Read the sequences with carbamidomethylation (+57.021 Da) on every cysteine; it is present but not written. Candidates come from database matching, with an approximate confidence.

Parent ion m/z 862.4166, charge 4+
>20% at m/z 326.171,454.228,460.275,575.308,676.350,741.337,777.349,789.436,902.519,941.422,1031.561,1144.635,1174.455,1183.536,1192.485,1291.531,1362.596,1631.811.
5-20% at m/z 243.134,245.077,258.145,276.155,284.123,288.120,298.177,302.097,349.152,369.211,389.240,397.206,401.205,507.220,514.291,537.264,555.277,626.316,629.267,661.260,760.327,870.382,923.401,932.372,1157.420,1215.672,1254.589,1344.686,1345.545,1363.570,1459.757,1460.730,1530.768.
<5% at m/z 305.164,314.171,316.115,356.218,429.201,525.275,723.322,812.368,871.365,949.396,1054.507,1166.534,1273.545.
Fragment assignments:
* 276.155 = y2 +EK
* 389.240 = y3 +I
* 460.275 = y4 +A
* 575.308 = y5 +D
* 676.350 = y6 +T
* 789.436 = y7 +I
* 902.519 = y8 +L
* 1031.561 = y9 +E
* 1144.635 = y10 +L
* 1215.672 = y11 +A
* 1459.757 = y13 +DE
* 1530.768 = y14 +A
* 1631.811 = y15 +T
* 349.152 = b3 +YGQ
* 507.220 = b5 +SA
* 777.349 = b8 +GNV
* 949.396 = b10 +GD
* 1192.485 = b13 +EGG
* 1291.531 = b14 +V
* 1362.596 = b15 +A
* 258.145 = y2-H2O
* 661.260 = b7-NH3
* 760.327 = b8-NH3
* 932.372 = b10-NH3
* 1174.455 = b13-H2O
* 1273.545 = b14-H2O
* 1345.545 = b15-NH3
* 243.134 = internal-LE
* 245.077 = internal-DE
* 284.123 = internal-APD
* 288.120 = internal-TAD
* 302.097 = internal-GDE
* 314.171 = internal-EAL
* 316.115 = internal-ADE
* 326.171 = internal-PDI
* 356.218 = internal-LEL
* 397.206 = internal-APDI
* 401.205 = internal-ITDA
* 429.201 = internal-DEAL
* 454.228 = internal-PDIQ
* 555.277 = internal-PDIQT
* 626.316 = internal-PDIQTA
Top candidate: YGQSAGNVGDEGGVAPDIQTADEALELITDAIEK
Conf.: 99%
Share of listed intensity explained: 83% | Protein: Enolase (BJF96_g7533, A0A2J8FR21) | Residues: 201-234 | Observed mass: 3445.637 Da | Order not shown by the fragments: Y1-Q3, S4-A5, G6-V8, G9-D10, E11-G13, P16-Q19, D22-E23, E33-K34

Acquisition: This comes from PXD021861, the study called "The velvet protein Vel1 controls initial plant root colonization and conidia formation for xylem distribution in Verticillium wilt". This sample is of Verticillium dahliae JR2 origin. Recorded for this sample: strain: JR2; material: mycelium; medium: potato dextrose medium; time: 72 h growth; extract: GFP-Trap affinity pull-down. The peptides result from digestion with trypsin. The data come from Q Exactive HF. The peak lists were processed by MaxQuant, which moves fragments of known charge to their 1+ m/z.